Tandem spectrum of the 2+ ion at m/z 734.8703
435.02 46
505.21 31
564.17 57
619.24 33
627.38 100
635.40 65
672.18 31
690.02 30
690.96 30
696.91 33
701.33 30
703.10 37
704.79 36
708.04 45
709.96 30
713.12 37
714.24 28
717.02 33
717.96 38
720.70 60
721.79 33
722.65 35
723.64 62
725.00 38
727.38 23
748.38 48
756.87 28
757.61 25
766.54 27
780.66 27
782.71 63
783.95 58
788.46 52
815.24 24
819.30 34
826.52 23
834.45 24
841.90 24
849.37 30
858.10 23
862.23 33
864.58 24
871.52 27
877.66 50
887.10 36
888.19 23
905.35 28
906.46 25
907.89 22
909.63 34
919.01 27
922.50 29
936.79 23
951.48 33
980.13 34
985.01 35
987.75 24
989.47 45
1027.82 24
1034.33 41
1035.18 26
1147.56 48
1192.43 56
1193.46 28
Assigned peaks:
- y3 +IFR, 435.02
- y4 +E, 564.17
- y5 +A, 635.40
- y6 +L, 748.38
- y10, 1192.43
- b7, 834.45
- b8 +A, 905.35
- b9 +E, 1034.33
- b10 +I, 1147.56
- b9 13C, 1035.18
- y10 13C, 1193.46
Suggested sequence: YIDAEELAEIFR, 0.99
Modifications: none
Chemical formula: C67H101N15O22
Monoisotopic mass: 1467.7246 Da
Explained intensity: 20%
Backbone bonds with an ion: 6 of 11
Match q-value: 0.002

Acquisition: Digestion protease: trypsin. The method of fragmentation was CID. The fragment scans are low resolution (about ±0.5 m/z).